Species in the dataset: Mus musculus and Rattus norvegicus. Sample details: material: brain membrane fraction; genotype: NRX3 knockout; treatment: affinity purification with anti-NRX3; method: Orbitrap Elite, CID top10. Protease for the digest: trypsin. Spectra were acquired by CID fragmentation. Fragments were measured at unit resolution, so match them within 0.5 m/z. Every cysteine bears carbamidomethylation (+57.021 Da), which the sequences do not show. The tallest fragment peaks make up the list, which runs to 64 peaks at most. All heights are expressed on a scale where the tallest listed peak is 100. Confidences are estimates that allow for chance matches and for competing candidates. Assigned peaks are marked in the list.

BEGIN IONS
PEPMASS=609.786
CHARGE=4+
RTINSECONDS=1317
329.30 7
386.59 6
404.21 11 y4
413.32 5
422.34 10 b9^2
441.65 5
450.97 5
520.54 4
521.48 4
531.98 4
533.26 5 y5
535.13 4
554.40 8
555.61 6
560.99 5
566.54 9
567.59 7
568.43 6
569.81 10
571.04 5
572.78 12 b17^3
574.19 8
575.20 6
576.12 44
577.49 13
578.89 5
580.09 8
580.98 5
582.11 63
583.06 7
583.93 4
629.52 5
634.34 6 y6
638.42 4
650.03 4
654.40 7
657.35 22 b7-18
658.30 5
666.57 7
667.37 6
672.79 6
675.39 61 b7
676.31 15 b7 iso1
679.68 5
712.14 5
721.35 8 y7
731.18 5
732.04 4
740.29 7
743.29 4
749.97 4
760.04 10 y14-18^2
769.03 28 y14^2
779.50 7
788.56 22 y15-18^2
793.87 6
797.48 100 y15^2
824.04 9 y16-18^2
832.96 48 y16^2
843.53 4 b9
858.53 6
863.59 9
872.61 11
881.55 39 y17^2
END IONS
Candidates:
1. DKTSATAPAGGEQDRTESTETGAR [high, 98%]
Modifications: none | Explained intensity: 52% | Bond coverage: 8 of 23 | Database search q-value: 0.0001 | Organism: Mus musculus | Observed mass: 2435.115 Da | Stretches of unproven order: D1-A7, G11-E17, T21-R24